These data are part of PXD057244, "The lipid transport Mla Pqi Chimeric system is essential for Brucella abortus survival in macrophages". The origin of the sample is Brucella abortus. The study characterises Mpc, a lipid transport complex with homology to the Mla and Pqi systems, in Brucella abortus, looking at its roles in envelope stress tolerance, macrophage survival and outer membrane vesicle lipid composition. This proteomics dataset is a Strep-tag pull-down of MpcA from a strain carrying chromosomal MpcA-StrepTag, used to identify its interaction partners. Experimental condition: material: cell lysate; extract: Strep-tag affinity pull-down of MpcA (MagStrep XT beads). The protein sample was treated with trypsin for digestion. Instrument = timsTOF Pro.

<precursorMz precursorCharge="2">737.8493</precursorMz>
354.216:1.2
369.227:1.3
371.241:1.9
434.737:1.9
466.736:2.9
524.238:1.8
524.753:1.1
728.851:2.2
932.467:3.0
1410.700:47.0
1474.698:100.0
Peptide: ALAGDDEREM[Oxidation]PVR
Conf.: fairly high
Modifications: oxidation on M10
Elemental formula: C59H99N19O23S
Calculated monoisotopic mass: 1473.6882 Da
Matched intensity: 70%
Taxon: Brucella abortus
Order not fixed by the main ion series: A1-D5, E7-M10, P11-R13
Ion assignments:
1474.698 precursor
932.467 y7
466.736 y7 2+
728.851 precursor-H2O 2+
434.737 y7-CH4SO 2+
371.241 y3
524.238 y8 2+
354.216 y3-NH3